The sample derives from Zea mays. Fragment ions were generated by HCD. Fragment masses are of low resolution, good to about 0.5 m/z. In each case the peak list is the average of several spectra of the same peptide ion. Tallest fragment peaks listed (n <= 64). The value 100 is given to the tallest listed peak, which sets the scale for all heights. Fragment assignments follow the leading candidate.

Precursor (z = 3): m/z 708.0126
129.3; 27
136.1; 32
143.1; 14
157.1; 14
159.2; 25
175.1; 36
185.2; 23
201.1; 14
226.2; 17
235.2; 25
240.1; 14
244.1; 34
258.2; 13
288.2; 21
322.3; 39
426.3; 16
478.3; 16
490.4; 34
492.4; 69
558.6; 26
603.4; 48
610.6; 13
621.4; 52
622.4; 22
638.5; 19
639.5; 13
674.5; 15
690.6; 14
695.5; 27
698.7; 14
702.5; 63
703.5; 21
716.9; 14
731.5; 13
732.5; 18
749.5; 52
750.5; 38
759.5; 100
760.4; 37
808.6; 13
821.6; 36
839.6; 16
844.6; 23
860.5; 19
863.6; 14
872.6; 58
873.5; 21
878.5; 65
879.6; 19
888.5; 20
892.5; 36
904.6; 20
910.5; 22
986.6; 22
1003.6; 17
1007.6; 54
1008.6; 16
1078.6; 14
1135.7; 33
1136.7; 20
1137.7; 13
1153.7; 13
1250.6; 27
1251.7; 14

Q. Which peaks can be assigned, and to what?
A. {"175.1": "y1 +R", "322.3": "y2 +F", "492.4": "y4 +GI", "621.4": "y5 +E", "749.5": "y6 +Q", "878.5": "y7 +E", "1007.6": "y8 +E", "1250.6": "y10 +NE", "490.4": "b4", "603.4": "b5 +I", "702.5": "b6 +V", "759.5": "b7 +G", "872.6": "b8 +I", "986.6": "b9 +N", "558.6": "b10++ +E", "674.5": "a6", "731.5": "y6-H2O or a7", "844.6": "b15++ or a8", "622.4": "y5 isotope", "703.5": "b6 isotope", "760.4": "b7 isotope", "873.5": "b8 isotope", "879.6": "y7 isotope", "1008.6": "y8 isotope", "1251.7": "y10 isotope"}

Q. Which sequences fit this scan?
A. RAM[Oxidation]DIVGINEEEQEGIFR
Match confidence: very high, 99%

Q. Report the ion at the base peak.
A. mz=759.5; ion=b7; description=the first 7 residues (RAMDIVG), charge 1+